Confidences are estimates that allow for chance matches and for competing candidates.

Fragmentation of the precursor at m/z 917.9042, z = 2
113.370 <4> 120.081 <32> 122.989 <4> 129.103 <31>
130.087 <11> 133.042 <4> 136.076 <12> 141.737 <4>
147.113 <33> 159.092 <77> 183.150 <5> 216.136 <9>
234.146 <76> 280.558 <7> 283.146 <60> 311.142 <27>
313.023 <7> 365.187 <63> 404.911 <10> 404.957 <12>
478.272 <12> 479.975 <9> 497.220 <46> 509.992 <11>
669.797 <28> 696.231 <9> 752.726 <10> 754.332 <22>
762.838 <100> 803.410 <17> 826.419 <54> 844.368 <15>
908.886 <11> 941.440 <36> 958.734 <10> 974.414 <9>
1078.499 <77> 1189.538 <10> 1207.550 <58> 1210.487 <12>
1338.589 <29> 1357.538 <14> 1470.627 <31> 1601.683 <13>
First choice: FYWMEHDGGSFLMSK
Probability correct: 99%
Runners-up: nothing close
Formula: C85H115N19O23S2
Monoisotopic mass: 1833.7855 Da
Error: +4.6 ppm
Intensity explained: 87%
Bonds covered: 11 of 14
Order not fixed by the main ion series: G8-F11
Annotated peaks:
120.081	F immonium
129.103	y1-H2O
130.087	y1-NH3
136.076	Y immonium
147.113	y1
159.092	W immonium
216.136	y2-H2O
234.146	y2
283.146	a2
311.142	b2
365.187	y3
478.272	y4
497.220	b3
669.797	y12²⁺
754.332	y13-NH3²⁺
762.838	y13²⁺
826.419	y8
844.368	y14²⁺
908.886	parent-H2O²⁺
941.440	y9
1078.499	y10
1189.538	y11-H2O
1207.550	y11
1338.589	y12
1357.538	b11
1470.627	b12
1601.683	b13

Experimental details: The sample derives from Homo sapiens. The digesting enzyme was trypsin. The method of fragmentation was HCD.